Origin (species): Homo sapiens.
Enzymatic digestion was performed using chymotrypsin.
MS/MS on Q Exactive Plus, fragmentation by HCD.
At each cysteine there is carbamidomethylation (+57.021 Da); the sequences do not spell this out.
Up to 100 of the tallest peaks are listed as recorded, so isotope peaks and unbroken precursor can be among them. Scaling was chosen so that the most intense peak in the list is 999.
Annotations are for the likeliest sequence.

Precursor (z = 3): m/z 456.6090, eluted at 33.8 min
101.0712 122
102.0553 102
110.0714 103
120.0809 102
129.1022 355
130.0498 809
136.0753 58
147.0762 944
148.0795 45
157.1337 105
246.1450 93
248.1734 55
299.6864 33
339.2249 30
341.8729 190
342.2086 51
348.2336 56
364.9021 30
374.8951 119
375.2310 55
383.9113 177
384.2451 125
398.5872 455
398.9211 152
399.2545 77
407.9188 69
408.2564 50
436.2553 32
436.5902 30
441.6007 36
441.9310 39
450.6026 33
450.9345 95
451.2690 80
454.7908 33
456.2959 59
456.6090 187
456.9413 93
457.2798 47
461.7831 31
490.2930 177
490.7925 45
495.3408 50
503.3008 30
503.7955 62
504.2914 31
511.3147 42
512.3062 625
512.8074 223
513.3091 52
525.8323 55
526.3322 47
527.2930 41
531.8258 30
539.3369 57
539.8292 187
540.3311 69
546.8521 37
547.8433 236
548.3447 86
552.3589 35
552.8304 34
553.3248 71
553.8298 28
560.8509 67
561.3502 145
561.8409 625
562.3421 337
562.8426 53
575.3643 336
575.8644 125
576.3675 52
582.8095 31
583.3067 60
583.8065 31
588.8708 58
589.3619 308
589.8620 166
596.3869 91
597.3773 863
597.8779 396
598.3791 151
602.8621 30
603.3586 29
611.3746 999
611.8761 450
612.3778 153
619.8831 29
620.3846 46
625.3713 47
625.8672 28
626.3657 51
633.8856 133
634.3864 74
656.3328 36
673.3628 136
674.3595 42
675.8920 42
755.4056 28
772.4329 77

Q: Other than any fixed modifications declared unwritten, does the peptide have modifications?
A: No, none to report.

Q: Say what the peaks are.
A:
m/z 147.0762: y1
m/z 246.1450: y2
m/z 673.3628: y6
m/z 772.4329: y7
m/z 633.8856: y11 2+
m/z 596.3869: b5
m/z 348.2336: b6 2+
m/z 454.7908: b8 2+
m/z 512.3062: b9 2+
m/z 561.8409: b10 2+
m/z 611.3746: b11 2+
m/z 130.0498: y1-NH3
m/z 656.3328: y6-NH3
m/z 755.4056: y7-NH3
m/z 625.3713: y11-NH3 2+
m/z 339.2249: b6-H2O 2+
m/z 503.3008: b9-H2O 2+
m/z 503.7955: b9-NH3 2+
m/z 552.8304: b10-H2O 2+
m/z 553.3248: b10-NH3 2+
m/z 602.8621: b11-NH3 2+
m/z 450.6026: precursor-H2O 3+
m/z 450.9345: precursor-NH3 3+
m/z 456.6090: precursor 3+
m/z 495.3408: int(PRIK)
m/z 101.0712: immonium Q
m/z 148.0795: y1 13C
m/z 451.2690: precursor-NH3 3+ 13C
m/z 456.9413: precursor 3+ 13C
m/z 457.2798: precursor 3+ 13C2
m/z 512.8074: b9 2+ 13C
m/z 513.3091: b9 2+ 13C2
m/z 553.8298: b10-NH3 2+ 13C
m/z 562.3421: b10 2+ 13C
m/z 562.8426: b10 2+ 13C2
m/z 603.3586: b11-NH3 2+ 13C
m/z 611.8761: b11 2+ 13C
m/z 612.3778: b11 2+ 13C2
m/z 625.8672: y11-NH3 2+ 13C
m/z 634.3864: y11 2+ 13C

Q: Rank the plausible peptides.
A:
- TPRIKVGRDVVQ (confidence 0.99)

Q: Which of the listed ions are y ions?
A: y1, y2, y6, y7 and y11.

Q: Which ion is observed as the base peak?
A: m/z 611.3746 is assigned as b11 2+, that is, the first 11 residues (TPRIKVGRDVV), charge 2+.

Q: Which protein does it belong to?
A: Myosin-11 (MYH11, P35749), residues 398 to 409.